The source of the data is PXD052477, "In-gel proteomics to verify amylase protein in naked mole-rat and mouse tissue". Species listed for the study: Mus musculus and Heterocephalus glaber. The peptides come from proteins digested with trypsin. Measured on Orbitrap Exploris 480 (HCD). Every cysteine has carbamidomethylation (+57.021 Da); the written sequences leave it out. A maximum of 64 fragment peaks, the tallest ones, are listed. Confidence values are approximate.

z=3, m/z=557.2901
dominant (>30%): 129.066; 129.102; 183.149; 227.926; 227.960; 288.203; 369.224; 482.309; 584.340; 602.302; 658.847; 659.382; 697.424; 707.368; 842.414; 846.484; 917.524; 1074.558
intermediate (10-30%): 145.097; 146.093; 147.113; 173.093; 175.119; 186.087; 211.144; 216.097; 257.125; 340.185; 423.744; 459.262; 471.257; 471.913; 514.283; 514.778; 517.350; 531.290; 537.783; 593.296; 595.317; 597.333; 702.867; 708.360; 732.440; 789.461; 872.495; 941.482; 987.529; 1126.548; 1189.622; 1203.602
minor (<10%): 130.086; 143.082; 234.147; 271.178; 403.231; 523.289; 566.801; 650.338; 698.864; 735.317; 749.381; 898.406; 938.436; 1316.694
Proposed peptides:
1. AGQPLESDNVKQDIR | 99%
Molecular formula: C69H116N22O26
Precursor error: +3.2 ppm
Intensity explained: 37%
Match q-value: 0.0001
Neutral mass: 1668.848 Da
Residues the ladder does not order: A1-G2, N9-V10
What each peak is: b2 129.066; y1 175.119; b3 257.125; y2-NH3 271.178; y2 288.203; internal PLE 340.185; y3 403.231; y4 531.290; y9²⁺ 537.783; y10-H2O²⁺ 593.296; y10²⁺ 602.302; y11-NH3²⁺ 650.338; y11²⁺ 658.847; y5 659.382; y12-NH3²⁺ 698.864; y12²⁺ 707.368; y7 872.495; y8 987.529; y9 1074.558; y10 1203.602; y11 1316.694
Likely interfering peptide: KAAAELLQSQGSQAGGSQTLKR (4+, m/z 558.06): b5 471.257; y4 517.350; b6 584.340; b7 697.424; y6 732.440; y7 789.461; y8 846.484; y9 917.524